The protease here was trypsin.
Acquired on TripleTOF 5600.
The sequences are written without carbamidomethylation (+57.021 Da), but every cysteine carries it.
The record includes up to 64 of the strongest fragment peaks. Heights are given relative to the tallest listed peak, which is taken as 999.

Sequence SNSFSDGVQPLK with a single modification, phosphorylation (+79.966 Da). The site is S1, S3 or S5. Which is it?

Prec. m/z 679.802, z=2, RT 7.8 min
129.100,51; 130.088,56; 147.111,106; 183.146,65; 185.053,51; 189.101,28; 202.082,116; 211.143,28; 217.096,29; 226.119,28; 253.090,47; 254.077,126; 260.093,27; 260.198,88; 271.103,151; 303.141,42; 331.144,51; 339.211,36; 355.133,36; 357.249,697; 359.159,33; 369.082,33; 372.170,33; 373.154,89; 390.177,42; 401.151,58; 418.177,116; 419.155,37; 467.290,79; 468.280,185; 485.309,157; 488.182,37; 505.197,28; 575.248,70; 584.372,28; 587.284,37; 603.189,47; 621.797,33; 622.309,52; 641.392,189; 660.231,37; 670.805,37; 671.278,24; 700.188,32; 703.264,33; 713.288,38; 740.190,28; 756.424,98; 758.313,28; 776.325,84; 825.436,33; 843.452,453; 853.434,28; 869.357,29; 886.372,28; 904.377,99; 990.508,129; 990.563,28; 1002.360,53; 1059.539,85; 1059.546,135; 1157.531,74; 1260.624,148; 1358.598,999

The ions b2 at 202.082 and y10 at 1157.531 fit S3 and not S1. A fit to b3 at 369.082, y8 at 843.452 and y9 at 990.508 is obtained with S3 and not with S5. The peptide is SNS(ph)FSDGVQPLK, with the modification on S3.

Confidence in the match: 99%
Interpreted peaks: y1-17 at 130.088, y1 at 147.111, b2-17 at 185.053, b2 at 202.082, internal-PL at 211.143, internal-QP at 226.119, y2 at 260.198, b3-98 at 271.103, y3 at 357.249, b3 at 369.082, b4-98 at 418.177, y4-17 at 468.280, y4 at 485.309, b5-98 at 505.197, y5 at 584.372, b5 at 603.189, y6 at 641.392, p-18^2 at 670.805, p-17^2 at 671.278, b6-18 at 700.188, y7 at 756.424, b8-98 at 776.325, y8-18 at 825.436, y8 at 843.452, b9-98 at 904.377, y9 at 990.508, b9 at 1002.360, y10-98 at 1059.546, y10 at 1157.531, p at 1358.598